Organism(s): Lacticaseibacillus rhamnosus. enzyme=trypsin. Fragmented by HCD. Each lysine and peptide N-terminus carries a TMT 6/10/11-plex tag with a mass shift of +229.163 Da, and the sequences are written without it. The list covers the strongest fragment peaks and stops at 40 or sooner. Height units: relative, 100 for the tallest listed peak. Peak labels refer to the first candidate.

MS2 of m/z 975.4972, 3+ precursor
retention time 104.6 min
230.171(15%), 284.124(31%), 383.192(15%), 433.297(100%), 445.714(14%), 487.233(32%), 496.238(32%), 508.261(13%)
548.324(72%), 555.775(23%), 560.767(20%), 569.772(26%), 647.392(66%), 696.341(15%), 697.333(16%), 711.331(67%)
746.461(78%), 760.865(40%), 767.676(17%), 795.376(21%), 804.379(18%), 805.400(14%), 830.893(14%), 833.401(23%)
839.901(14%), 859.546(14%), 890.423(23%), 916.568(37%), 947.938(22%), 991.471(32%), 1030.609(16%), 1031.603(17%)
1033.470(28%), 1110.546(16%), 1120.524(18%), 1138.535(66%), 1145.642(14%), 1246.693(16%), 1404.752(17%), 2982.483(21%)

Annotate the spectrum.
433.297 = y2, 746.461 = y5, 548.324 = y3, 711.331 = b11^2, 1138.535 = b8, 647.392 = y4, 760.865 = b12^2, 916.568 = y7, 991.471 = b7, 487.233 = b7-18^2, 496.238 = b7^2, 284.124 = PGE internal, 1033.470 = b18^2, 569.772 = b8^2, 833.401 = b5, 890.423 = b6, 947.938 = b16^2, 795.376 = b13-18^2, 560.767 = b8-18^2, 804.379 = b13^2, 1120.524 = b8-18, 1404.752 = y12, 1030.609 = y8, 1246.693 = y10, 1110.546 = a8, 696.341 = b4, 230.171 = whole tag, 383.192 = PGEV internal, 805.400 = a5, 445.714 = b6^2, 1145.642 = y9, 839.901 = b14^2, 830.893 = b14-18^2, 859.546 = y6, 508.261 = b2

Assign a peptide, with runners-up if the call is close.
YDSTHGTFPGEVSATDNGIVVDGK (99%)

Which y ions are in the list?
y2, y3, y4, y5, y6, y7, y8, y9, y10 and y12.

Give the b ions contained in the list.
b2, b4, b5, b6, b7, b8, b11, b12, b13, b14, b16 and b18.

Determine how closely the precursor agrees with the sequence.
That is an error of +3.2 ppm, since the calculated m/z is 975.4941.

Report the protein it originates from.
Glyceraldehyde-3-phosphate dehydrogenase (gap, A0A0E3CRJ7), residues 51 to 74.